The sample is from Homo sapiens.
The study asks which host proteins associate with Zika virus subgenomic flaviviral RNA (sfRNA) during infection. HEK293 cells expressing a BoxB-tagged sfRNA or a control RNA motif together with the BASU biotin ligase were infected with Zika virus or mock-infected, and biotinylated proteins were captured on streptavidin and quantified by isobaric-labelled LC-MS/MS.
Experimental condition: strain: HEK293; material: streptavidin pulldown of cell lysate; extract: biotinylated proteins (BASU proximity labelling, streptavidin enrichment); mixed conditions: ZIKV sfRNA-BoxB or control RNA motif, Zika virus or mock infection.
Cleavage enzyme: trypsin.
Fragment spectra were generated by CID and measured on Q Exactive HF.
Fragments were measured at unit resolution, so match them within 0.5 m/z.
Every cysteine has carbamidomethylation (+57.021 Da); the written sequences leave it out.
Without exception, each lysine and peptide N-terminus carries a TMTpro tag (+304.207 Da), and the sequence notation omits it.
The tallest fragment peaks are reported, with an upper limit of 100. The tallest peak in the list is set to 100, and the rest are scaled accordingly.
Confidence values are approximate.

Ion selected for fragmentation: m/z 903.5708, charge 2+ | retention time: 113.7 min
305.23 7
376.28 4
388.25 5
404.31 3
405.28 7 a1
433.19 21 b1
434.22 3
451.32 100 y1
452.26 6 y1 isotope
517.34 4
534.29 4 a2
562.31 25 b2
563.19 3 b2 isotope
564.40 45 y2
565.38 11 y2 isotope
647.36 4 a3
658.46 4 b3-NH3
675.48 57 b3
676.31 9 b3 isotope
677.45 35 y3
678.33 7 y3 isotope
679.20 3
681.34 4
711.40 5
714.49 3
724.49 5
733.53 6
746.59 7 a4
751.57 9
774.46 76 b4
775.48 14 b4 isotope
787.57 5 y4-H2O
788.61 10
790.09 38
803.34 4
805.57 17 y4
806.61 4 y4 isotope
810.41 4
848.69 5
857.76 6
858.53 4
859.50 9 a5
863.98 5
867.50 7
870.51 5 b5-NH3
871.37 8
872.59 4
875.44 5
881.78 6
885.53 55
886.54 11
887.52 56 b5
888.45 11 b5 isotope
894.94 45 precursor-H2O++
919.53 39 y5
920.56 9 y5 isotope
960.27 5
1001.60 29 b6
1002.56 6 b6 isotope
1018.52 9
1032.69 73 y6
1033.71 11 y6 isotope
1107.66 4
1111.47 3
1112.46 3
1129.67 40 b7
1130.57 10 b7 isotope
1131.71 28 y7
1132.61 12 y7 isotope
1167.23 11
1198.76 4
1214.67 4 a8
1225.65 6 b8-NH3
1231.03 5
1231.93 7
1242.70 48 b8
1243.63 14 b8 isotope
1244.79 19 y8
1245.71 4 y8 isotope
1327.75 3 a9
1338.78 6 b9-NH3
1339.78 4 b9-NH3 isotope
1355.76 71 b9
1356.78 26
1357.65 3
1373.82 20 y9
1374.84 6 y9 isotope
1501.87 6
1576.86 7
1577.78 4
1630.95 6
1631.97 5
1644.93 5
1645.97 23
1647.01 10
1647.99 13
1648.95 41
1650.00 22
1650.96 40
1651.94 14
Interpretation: QELVLNQLIK (99%)
Modified residues: only the fixed ones
Mass error: -0.1 ppm
Bond coverage: 9 of 9
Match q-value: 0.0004
Neutral mass: 1805.127 Da